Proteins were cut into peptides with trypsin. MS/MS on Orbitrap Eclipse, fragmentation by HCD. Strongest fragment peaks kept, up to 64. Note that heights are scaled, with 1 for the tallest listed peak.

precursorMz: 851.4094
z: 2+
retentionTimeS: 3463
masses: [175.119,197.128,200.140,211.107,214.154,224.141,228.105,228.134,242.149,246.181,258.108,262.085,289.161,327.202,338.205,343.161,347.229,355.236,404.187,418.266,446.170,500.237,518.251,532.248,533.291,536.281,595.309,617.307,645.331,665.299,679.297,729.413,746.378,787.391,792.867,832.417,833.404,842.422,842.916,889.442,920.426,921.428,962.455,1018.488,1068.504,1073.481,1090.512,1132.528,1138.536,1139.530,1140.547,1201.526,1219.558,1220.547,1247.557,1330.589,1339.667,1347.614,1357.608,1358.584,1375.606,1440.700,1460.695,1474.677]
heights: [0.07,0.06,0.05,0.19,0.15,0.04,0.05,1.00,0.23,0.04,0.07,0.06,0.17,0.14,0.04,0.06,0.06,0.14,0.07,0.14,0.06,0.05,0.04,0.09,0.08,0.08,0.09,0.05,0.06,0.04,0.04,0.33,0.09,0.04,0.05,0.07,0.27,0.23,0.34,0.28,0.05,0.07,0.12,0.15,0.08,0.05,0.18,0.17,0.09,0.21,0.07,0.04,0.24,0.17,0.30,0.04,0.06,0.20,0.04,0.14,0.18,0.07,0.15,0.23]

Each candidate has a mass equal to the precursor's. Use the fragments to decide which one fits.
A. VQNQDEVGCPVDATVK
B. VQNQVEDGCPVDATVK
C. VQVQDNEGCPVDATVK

Answer: C
The b and y ion matches total 9 for A, 9 for B and 14 for C.

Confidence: secure
Peak identities: [(197.128, "PV internal"), (200.140, "a2"), (211.107, "b2-NH3"), (228.134, "b2"), (246.181, "y2"), (327.202, "b3"), (343.161, "VQD internal"), (347.229, "y3"), (418.266, "y4"), (533.291, "y5"), (729.413, "y7"), (792.867, "y15-H2O^2+"), (832.417, "y8"), (889.442, "y9"), (1018.488, "y10"), (1132.528, "y11"), (1247.557, "y12"), (1357.608, "y13-H2O"), (1358.584, "y13-NH3"), (1375.606, "y13"), (1474.677, "y14")]